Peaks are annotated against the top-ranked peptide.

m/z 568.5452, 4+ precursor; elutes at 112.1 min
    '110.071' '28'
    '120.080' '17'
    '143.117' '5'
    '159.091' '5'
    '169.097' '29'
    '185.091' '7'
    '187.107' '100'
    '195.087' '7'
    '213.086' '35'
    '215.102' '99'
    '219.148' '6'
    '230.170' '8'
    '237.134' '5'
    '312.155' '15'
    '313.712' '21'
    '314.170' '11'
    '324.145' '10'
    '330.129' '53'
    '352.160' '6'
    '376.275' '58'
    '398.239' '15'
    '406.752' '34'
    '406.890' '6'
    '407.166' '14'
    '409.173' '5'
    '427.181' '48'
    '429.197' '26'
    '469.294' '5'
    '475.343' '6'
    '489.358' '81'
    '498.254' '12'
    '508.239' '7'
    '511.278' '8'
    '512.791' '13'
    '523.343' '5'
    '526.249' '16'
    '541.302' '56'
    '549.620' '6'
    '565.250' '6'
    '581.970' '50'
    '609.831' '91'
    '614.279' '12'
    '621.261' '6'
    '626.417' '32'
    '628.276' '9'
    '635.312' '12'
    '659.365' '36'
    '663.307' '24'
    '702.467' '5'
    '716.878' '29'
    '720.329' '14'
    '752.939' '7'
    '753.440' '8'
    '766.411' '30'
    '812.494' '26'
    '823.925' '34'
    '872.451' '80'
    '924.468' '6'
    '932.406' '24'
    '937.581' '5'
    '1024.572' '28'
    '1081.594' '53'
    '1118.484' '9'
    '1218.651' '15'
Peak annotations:
y1 376.275
y2 489.358
y3 626.417
y3++ 313.712
y4 812.494
y4++ 406.752
y6 1024.572
y6++ 512.791
y7 1081.594
y7++ 541.302
y8 1218.651
y8++ 609.831
y8+++ 406.890
y9++ 659.365
y10++ 716.878
y11++ 766.411
y11+++ 511.278
y12++ 823.925
y12+++ 549.620
y13++ 872.451
y13+++ 581.970
b2 215.102
b3 314.170
b4 429.197
y4-NH3++ 398.239
a2 187.107
int(PD-CO) 185.091
int(HG) 195.087
int(PD) 213.086
int(VH) 237.134
int(DVP) 312.155
int(WH) 324.145
int(DVD) 330.129
int(DVH) 352.160
int(HGPD) 407.166
int(DVPD) 427.181
int(PDVDV) 526.249
int(PDVDVH) 663.307
immonium H 110.071
immonium W 159.091
intact tag 230.170
Candidate: VDVDVPDVDVHGPDWHLK[+229.1629] 0.99
Mods: a TMT 6/10/11-plex tag on K18
Molecular formula: C100[13C]4H156N25[15N]O31
Precursor error: -0.8 ppm
Share of listed intensity explained: 86%
Bonds covered: 15 of 17
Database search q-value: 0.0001
Organism: Felis catus
Neutral mass: 2270.152 Da
Stretches of unproven order: V1-D2, P13-D14

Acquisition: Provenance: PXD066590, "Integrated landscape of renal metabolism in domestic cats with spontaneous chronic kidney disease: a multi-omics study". Material from Felis catus was analysed. Experimental condition: material: kidney cortex. Protein cleavage by trypsin. Run on Orbitrap Fusion Lumos.